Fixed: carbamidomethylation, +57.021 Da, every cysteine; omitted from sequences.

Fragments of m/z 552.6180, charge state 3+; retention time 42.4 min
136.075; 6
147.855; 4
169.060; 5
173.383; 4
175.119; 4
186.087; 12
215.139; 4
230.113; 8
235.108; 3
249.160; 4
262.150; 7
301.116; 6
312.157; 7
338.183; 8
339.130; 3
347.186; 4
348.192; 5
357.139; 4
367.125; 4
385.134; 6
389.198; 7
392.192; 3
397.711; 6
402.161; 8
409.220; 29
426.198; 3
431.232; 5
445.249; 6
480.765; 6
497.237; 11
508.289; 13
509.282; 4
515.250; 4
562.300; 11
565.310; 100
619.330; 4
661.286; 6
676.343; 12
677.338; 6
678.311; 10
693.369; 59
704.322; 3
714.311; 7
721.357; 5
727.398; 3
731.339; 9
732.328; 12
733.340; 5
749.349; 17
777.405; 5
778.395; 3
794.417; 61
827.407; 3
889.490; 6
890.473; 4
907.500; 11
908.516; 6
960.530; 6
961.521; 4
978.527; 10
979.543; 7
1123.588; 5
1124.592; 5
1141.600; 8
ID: ANDTIYALTQGVFSR [99%]
Elemental formula: C73H114N20O24 | Calculated mass: 1654.8315 Da | Error: +0.4 ppm | Intensity explained: 85% | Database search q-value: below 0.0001 | Organism: Ferrimicrobium acidiphilum | Neutral mass: 1654.832 Da
Annotated peaks: 136.075: imm. Y | 169.060: b2-NH3 | 175.119: y1 | 186.087: b2 | 215.139: int. TI | 230.113: int. TQ | 235.108: int. YA | 262.150: y2 | 301.116: b3 | 338.183: y6-H2O++ | 347.186: y6++ | 348.192: int. IYA | 385.134: b4-NH3 | 389.198: y7-NH3++ | 392.192: y3-NH3 | 397.711: y7++ | 402.161: b4 | 409.220: y3 | 445.249: y8-H2O++ | 480.765: y9-H2O++ | 497.237: b5-H2O | 508.289: y4 | 515.250: b5 | 562.300: y10-H2O++ | 565.310: y5 | 619.330: y11-NH3++ | 661.286: b6-NH3 | 676.343: y6-NH3 | 678.311: b6 | 693.369: y6 | 721.357: a7 | 731.339: b7-H2O | 732.328: b7-NH3 | 749.349: b7 | 794.417: y7 | 889.490: y8-H2O | 890.473: y8-NH3 | 907.500: y8 | 960.530: y9-H2O | 961.521: y9-NH3 | 978.527: y9 | 1123.588: y10-H2O | 1124.592: y10-H2O iso1 | 1141.600: y10

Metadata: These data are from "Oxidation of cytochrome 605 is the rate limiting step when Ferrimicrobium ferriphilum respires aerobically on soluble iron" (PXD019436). The sample is from Ferrimicrobium acidiphilum DSM 19497. Conditions of this sample: strain: DSM 19497; material: cells. Peptides were produced with trypsin as the protease. Run on Orbitrap Fusion, fragmented with HCD.